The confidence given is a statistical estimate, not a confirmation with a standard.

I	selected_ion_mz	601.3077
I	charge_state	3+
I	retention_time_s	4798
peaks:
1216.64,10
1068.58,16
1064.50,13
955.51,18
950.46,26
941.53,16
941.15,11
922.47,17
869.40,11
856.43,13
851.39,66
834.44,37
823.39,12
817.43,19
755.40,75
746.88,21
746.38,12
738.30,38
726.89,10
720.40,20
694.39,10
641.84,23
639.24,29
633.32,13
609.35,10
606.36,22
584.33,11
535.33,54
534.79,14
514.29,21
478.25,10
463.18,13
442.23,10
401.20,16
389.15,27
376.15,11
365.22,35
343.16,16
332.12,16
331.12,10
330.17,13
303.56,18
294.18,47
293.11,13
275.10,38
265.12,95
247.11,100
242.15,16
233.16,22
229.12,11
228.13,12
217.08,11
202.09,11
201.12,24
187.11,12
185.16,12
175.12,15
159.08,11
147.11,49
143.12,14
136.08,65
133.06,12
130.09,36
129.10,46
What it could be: unassigned
Observed mass: 1800.901 Da

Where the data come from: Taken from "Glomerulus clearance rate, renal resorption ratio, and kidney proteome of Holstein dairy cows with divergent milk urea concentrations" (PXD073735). The sample was obtained from Bos taurus. Sample details: strain: German Holstein; material: kidney cortex and medulla; medium: total mixed ration, 15% crude protein. The proteins had been digested by trypsin. MS instrument: Q Exactive HF.